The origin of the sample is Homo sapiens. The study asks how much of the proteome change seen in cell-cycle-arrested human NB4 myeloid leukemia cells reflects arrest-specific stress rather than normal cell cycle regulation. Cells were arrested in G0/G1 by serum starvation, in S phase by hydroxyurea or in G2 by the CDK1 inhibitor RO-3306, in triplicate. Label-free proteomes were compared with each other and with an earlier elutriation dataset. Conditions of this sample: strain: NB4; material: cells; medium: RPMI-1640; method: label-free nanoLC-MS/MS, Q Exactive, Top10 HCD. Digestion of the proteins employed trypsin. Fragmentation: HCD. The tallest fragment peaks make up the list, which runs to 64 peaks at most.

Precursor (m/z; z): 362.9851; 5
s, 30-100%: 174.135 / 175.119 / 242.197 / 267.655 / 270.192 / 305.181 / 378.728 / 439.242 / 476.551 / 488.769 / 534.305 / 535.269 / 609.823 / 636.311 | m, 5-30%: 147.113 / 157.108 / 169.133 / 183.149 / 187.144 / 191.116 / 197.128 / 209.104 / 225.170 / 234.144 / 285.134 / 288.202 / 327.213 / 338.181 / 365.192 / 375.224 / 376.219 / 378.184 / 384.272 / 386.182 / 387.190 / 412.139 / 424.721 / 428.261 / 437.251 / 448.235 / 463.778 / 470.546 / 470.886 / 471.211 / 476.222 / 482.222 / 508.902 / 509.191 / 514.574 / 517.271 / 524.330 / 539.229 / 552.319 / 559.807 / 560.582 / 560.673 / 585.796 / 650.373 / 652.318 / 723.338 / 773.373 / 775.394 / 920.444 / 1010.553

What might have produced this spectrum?
#1 RLPC(+57.02)NHIFHTSC(+57.02)LR | firm

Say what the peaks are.
175.119 = y1+; 288.202 = y2+; 448.235 = y3+; 535.269 = y4+; 636.311 = y5+; 773.373 = y6+; 387.190 = y6++; 920.444 = y7+; 517.271 = y8++; 585.796 = y9++; 482.222 = y11+++; 514.574 = y12+++; 270.192 = b2+; 157.108 = y1-H2O+; 378.184 = y6-H2O++; 242.197 = a2+; 365.192 = int. NHI; 386.182 = int. FHT; 412.139 = int. C(+57.02)NH; 509.191 = int. PC(+57.02)NH